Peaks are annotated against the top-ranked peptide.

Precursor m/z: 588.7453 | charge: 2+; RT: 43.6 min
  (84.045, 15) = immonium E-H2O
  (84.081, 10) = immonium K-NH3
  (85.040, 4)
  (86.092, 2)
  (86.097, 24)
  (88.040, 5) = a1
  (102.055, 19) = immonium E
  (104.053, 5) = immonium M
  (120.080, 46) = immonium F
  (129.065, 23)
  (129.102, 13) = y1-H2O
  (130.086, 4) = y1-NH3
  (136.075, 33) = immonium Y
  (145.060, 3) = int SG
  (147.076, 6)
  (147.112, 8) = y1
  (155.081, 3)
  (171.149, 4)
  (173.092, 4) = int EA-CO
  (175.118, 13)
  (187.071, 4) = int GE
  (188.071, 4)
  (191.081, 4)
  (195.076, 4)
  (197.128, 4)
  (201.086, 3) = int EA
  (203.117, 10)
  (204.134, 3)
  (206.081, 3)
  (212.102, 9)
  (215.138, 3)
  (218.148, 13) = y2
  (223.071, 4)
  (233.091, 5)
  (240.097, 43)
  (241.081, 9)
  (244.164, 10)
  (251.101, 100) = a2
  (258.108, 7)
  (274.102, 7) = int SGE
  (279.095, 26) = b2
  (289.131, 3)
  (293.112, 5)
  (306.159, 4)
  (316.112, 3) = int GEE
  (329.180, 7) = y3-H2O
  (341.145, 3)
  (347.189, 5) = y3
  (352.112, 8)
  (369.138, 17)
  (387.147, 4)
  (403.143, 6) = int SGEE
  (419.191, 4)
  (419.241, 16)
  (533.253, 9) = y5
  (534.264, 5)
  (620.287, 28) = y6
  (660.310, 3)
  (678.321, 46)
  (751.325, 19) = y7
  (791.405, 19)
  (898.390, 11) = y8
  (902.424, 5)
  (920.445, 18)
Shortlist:
1. DYFMSGEEAK (prob. 99%)
Modified residues: none; Elemental formula: C51H73N11O19S; Theoretical neutral mass: 1175.4805 Da; Error: -3.8 ppm; Explained intensity: 53%; Neutral mass: 1175.476 Da
Likely co-fragmented peptide: EQELGSDLMR, 2+, precursor 589.28. Ions: y1 at 175.118 | b2 at 258.108 | y2 at 306.159 | b3 at 387.147 | y3 at 419.241 | y4 at 534.264 | y6 at 678.321 | y7 at 791.405 | y8 at 920.445

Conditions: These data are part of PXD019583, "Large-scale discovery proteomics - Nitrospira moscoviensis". Sample from Nitrospira moscoviensis. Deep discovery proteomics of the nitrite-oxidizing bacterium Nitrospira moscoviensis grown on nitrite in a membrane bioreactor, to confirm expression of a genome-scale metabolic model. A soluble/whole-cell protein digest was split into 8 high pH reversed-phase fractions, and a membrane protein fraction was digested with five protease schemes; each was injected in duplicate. Sample conditions: run type: fraction series; strain: M-1; genome: NZ_CP011801.1; material: cells; medium: NOB mineral salts medium with nitrite; setting: membrane bioreactor, steady state; extract: soluble protein fraction, high pH reversed-phase fractionated; fraction: high pH fraction 2. Protease used: trypsin. The measurements were made on Q Exactive.